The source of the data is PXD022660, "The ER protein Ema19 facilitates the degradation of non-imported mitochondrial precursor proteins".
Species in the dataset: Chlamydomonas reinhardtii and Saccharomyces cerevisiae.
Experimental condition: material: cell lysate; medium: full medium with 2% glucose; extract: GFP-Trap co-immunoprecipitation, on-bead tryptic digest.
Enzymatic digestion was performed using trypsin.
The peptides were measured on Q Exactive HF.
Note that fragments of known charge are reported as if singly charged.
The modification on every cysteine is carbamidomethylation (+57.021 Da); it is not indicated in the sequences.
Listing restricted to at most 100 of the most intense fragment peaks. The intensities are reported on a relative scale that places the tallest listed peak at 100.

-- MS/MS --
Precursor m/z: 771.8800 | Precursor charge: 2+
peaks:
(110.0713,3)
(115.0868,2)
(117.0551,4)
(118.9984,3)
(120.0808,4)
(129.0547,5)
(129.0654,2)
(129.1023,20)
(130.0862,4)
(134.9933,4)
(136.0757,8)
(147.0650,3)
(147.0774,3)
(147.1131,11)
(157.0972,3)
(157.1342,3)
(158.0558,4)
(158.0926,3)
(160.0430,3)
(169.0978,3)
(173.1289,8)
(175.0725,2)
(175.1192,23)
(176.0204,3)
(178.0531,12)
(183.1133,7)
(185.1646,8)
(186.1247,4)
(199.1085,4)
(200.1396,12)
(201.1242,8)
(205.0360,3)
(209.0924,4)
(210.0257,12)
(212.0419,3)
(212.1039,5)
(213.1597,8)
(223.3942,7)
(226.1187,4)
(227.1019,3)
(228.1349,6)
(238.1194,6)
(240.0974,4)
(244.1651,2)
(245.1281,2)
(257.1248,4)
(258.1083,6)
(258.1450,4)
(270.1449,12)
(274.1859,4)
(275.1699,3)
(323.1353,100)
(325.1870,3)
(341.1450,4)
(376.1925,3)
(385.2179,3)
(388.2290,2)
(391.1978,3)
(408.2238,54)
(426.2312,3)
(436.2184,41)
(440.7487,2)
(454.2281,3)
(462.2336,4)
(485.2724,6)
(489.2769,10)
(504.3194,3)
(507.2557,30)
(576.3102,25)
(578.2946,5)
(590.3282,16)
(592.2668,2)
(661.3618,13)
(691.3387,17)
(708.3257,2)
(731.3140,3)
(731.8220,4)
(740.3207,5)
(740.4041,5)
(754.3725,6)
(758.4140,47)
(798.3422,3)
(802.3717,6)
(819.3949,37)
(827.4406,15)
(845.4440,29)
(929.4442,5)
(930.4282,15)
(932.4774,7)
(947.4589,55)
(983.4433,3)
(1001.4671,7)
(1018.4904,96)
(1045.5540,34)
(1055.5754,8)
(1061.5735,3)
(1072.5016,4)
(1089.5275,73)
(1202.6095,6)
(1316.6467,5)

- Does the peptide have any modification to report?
  No modifications to list.

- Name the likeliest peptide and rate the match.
  EPNLAAQQDSTNVR
How sure: 99%
Other possibilities: none found

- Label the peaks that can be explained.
  175.1192 (y1), 274.1859 (y2), 388.2290 (y3), 489.2769 (y4), 576.3102 (y5), 691.3387 (y6), 819.3949 (y7), 947.4589 (y8), 1018.4904 (y9), 1089.5275 (y10), 1202.6095 (y11), 1316.6467 (y12), 227.1019 (b2), 341.1450 (b3), 454.2281 (b4), 158.0926 (y1-17), 802.3717 (y7-17), 929.4442 (y8-18), 930.4282 (y8-17), 1001.4671 (y9-17), 1072.5016 (y10-17), 209.0924 (b2-18), 323.1353 (b3-18), 436.2184 (b4-18), 507.2557 (b5-18), 578.2946 (b6-18), 199.1085 (a2), 426.2312 (a4), 200.1396 (internal NL-28), 212.1039 (internal PN), 228.1349 (internal NL), 257.1248 (internal QQ), 325.1870 (internal PNL)

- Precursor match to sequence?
  Calculated m/z 771.8790 implies an error of +1.3 ppm.

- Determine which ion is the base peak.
  For m/z 323.1353, the assignment is b3-18: the first 3 residues (EPN), charge 1+ after loss of water.